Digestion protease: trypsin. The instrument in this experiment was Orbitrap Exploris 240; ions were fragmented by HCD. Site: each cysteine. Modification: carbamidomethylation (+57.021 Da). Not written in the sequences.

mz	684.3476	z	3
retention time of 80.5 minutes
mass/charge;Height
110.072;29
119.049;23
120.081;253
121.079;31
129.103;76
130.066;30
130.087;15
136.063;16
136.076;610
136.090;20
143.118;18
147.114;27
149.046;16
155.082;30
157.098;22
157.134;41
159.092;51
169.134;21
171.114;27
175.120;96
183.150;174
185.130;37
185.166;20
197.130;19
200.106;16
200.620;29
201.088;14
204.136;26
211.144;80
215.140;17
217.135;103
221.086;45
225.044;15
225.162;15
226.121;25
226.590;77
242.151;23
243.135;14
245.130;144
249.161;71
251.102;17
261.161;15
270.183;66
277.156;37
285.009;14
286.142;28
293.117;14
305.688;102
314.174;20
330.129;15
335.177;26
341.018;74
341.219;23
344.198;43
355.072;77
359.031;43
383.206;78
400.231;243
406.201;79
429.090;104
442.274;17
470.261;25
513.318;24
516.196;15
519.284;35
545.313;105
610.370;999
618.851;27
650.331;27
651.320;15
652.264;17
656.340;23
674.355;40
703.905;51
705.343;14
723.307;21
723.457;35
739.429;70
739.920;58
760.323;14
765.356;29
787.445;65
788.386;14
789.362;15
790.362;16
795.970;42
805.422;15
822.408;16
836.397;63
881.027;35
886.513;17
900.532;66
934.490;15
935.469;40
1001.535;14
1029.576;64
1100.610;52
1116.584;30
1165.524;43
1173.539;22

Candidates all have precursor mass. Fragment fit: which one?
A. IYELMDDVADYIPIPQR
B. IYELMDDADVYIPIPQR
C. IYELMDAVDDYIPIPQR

It's C: IYELMDAVDDYIPIPQR. Matching the b and y ions to the spectrum gives 15 for A, 15 for B and 18 for C.

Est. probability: 99%
Fragment matches:
y1 +R: 175.120
y3 +PQ: 400.231
y3^2+: 200.620
y4 +I: 513.318
y5 +P: 610.370
y5^2+: 305.688
y6 +I: 723.457
y7 +Y: 886.513
y8 +D: 1001.535
y9 +D: 1116.584
b2 +IY: 277.156
b3 +E: 406.201
b4 +L: 519.284
b5 +M: 650.331
b6 +D: 765.356
b7 +A: 836.397
b8 +V: 935.469
b10 +DD: 1165.524
y3-17: 383.206
a2: 249.161
int(AV-28): 143.118
int(AV): 171.114
int(IP-28): 183.150
int(IP): 211.144
int(EL-28): 215.140
int(PQ): 226.121
int(EL): 243.135
int(DAV): 286.142
int(YE): 293.117
immonium Y: 136.076